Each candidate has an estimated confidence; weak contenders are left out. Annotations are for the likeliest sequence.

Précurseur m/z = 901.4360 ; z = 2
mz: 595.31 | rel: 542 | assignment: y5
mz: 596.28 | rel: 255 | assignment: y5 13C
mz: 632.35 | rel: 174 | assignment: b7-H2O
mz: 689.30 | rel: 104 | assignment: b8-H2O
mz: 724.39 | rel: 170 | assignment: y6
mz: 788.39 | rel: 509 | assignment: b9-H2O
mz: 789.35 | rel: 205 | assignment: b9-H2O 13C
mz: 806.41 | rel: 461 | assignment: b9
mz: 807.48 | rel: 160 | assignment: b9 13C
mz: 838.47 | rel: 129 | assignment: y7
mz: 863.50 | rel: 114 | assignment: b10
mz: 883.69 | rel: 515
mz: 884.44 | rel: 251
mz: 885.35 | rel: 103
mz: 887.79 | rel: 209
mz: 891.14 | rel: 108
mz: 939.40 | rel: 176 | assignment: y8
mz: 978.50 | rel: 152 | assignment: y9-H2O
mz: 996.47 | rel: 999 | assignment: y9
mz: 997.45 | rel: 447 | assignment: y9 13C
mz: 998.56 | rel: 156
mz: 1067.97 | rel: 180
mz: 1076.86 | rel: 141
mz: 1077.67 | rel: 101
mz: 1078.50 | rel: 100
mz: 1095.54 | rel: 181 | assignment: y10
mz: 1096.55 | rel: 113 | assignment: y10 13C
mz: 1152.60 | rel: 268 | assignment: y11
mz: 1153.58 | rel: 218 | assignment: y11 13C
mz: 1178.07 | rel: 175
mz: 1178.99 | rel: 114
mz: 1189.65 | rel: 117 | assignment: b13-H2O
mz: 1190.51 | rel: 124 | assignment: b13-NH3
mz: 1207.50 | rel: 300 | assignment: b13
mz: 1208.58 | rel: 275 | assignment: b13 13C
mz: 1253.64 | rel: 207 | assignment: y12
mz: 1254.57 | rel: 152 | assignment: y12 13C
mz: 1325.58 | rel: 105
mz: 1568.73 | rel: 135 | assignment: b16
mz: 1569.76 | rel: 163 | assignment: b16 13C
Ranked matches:
1) AASFTATGVGTNEPTYSK - almost certain
Modified residues: none
Elemental formula: C78H120N20O29
Calculated mass: 1800.8530 Da
Precursor error: +2.5 ppm
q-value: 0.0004
Order not fixed by the main ion series: A1-A6, P14-Y16, S17-K18

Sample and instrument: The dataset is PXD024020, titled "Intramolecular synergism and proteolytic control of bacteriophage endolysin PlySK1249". Species listed for the study: Streptococcus agalactiae FSL S3-026 and Streptococcus dysgalactiae subsp. equisimilis SK1249. The digest was prepared with trypsin. Fragments were measured at unit resolution, so match them within 0.5 m/z.